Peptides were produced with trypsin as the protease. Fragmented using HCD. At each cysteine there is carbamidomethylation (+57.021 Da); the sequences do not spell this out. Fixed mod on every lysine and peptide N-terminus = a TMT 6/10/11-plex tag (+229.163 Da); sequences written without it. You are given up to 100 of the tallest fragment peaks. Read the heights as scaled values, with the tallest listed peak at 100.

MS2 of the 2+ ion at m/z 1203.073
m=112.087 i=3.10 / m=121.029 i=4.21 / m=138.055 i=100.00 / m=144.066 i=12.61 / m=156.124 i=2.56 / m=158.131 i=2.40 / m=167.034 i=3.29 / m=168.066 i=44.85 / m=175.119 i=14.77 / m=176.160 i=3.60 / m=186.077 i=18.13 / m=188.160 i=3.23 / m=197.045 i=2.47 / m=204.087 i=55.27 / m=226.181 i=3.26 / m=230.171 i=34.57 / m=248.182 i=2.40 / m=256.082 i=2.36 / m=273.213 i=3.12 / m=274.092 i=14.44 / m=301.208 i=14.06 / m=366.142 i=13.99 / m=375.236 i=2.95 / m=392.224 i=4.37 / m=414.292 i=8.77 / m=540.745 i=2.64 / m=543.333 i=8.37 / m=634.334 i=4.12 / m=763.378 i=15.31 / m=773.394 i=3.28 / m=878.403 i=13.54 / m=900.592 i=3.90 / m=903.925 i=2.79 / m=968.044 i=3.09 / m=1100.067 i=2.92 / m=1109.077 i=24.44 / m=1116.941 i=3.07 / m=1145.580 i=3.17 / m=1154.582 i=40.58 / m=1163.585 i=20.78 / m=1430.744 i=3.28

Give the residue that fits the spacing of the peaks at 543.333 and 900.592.
The step is 357.259; lysine (K) with a TMT 6/10/11-plex tag has residue mass 357.258 and matches it.

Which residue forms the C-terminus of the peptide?
Arginine [R].

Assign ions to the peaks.
R-17 immonium 112.087
y1 175.119
tag ion 230.171
a1 273.213
b1 301.208
y3 375.236
b2 414.292
b3 543.333
y5 634.334
y6 763.378
y7 878.403
b4 900.592

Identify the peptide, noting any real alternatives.
AIEKGCS(ph)QDDECVSLR [confident, 99%]

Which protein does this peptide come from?
Disks large-associated protein 1 (Dlgap1, Q9D415), residues 503 to 518.

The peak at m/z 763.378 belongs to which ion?
The m/z 763.378 peak is y6, meaning the last 6 residues (ECVSLR), charge 1+.

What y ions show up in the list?
y1, y3, y5, y6 and y7.

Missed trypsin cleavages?
1: after K4.